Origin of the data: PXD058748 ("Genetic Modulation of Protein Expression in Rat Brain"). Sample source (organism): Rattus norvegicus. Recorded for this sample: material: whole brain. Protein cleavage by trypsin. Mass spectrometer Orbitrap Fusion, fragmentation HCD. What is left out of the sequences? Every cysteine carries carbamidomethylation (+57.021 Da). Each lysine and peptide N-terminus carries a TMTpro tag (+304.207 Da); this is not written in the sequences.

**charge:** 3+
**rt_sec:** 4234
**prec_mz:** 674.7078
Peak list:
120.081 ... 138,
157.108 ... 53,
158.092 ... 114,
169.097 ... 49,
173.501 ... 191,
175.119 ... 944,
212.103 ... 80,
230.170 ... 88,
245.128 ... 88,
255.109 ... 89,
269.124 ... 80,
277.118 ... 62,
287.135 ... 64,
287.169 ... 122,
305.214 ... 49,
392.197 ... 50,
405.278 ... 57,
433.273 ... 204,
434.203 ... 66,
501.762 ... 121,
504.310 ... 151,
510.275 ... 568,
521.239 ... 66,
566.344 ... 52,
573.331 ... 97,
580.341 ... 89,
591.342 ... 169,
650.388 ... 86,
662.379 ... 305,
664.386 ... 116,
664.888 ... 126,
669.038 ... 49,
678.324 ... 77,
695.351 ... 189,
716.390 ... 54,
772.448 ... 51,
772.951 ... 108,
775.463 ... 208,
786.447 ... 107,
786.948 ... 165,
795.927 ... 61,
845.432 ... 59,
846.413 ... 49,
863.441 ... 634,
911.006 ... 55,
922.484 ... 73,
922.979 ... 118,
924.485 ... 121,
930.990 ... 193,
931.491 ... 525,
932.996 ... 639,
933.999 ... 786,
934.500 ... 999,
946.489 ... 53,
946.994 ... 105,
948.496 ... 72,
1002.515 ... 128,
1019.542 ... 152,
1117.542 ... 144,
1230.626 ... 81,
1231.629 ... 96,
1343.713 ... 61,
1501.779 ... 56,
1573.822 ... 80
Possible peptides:
* QASALIDRPAPFFER (0.99)
Modified residues: only the fixed ones
Calculated monoisotopic mass: 2021.1019 Da
Cleavages seen: 10 of 14
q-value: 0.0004
Species: Rattus norvegicus
Precursor neutral mass: 2021.102 Da
Order not fixed by the main ion series: I6-D7, P9-A10, P11-F12, F13-E14
Peaks accounted for:
ion	m/z
imm(F)	120.081
y1-H2O	157.108
y1-NH3	158.092
int. PA	169.097
y1	175.119
int. PF	245.128
int. FE	277.118
y2-NH3	287.135
whole tag	305.214
int. PFF	392.197
a1	405.278
b1	433.273
y3-NH3	434.203
y8-NH3^2	501.762
b2	504.310
y8^2	510.275
int. PFFE	521.239
b3-H2O	573.331
b8^2	580.341
b3	591.342
b4	662.379
b10^2	664.386
b10^2 M+1	664.888
parent-NH3^3	669.038
y5-NH3	678.324
y5	695.351
y12^2	716.390
b5	775.463
b12^2	786.447
b12^2 M+1	786.948
y7-H2O	845.432
y7-NH3	846.413
y7	863.441
y8-NH3	1002.515
y8	1019.542
y9-NH3	1117.542
y10-NH3	1230.626
y10-NH3 M+1	1231.629
y11-NH3	1343.713
y13-NH3	1501.779